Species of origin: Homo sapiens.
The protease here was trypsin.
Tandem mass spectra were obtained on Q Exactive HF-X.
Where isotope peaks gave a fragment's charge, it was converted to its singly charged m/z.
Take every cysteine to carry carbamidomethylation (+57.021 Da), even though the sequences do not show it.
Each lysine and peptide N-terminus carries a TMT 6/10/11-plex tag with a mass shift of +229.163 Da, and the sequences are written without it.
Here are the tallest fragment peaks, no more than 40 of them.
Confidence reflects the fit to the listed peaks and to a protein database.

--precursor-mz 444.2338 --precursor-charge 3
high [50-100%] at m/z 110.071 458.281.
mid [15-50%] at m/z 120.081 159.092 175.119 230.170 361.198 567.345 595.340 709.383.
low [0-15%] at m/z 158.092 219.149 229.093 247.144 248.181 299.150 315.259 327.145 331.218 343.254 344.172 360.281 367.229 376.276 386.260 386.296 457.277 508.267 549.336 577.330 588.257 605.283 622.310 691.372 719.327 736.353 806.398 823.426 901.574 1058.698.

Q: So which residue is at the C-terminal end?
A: Residue: arginine (R).

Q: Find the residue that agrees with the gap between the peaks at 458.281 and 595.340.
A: Taking the difference yields 137.059, in agreement with histidine (H), residue mass 137.059.

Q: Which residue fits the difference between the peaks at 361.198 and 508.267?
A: The distance between the peaks is 147.069, which fits the residue mass of phenylalanine (F), 147.068.

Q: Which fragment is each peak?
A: 175.119 [y1], 361.198 [y2], 508.267 [y3], 622.310 [y4], 736.353 [y5], 343.254 [b1], 458.281 [b2], 595.340 [b3], 709.383 [b4], 823.426 [b5], 158.092 [y1-NH3], 344.172 [y2-NH3], 605.283 [y4-NH3], 719.327 [y5-NH3], 577.330 [b3-H2O], 691.372 [b4-H2O], 806.398 [b5-NH3], 315.259 [a1], 567.345 [a3], 229.093 [int NN], 110.071 [imm H], 120.081 [imm F], 159.092 [imm W], 230.170 [tag ion]

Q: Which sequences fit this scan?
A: LDHNNFWR, 99%

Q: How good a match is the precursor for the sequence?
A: The calculated m/z is 444.2333, so the error is +1.1 ppm.

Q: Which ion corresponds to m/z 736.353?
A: Ion y5 is the peak at m/z 736.353: the last 5 residues (NNFWR), charge 1+.